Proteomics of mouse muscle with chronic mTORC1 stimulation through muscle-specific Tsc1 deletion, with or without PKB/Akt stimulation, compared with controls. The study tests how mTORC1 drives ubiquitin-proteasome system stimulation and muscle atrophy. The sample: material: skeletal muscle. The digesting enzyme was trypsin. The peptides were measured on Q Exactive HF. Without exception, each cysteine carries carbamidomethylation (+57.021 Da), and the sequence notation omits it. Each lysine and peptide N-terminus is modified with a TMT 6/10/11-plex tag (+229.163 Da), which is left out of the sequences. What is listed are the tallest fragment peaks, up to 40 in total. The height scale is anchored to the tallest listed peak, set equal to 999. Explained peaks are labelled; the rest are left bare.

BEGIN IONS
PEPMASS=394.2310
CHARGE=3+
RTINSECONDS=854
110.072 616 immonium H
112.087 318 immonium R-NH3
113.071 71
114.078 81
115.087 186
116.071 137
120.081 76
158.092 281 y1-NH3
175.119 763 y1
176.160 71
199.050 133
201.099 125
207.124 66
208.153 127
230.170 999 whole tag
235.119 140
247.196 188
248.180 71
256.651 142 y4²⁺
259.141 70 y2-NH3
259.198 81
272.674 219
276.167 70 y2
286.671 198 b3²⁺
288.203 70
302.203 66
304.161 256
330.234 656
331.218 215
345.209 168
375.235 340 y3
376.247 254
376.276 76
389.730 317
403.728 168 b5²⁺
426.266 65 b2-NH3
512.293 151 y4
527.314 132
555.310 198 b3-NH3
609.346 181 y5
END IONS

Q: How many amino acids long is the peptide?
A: Length: 8 residues.

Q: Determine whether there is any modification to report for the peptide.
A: Nope.

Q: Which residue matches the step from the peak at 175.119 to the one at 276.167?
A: Gap 101.048: threonine (T), residue mass 101.048.

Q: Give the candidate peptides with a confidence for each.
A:
- RGEPHVTR (almost certain)

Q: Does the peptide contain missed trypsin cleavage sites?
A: 1 skipped, after R1.

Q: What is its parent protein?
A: Serine/threonine-protein phosphatase 2A catalytic subunit alpha isoform (Ppp2ca, P63330), residues 295 to 302; number of other genes with the same peptide: 1.

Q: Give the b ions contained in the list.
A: b3 and b5.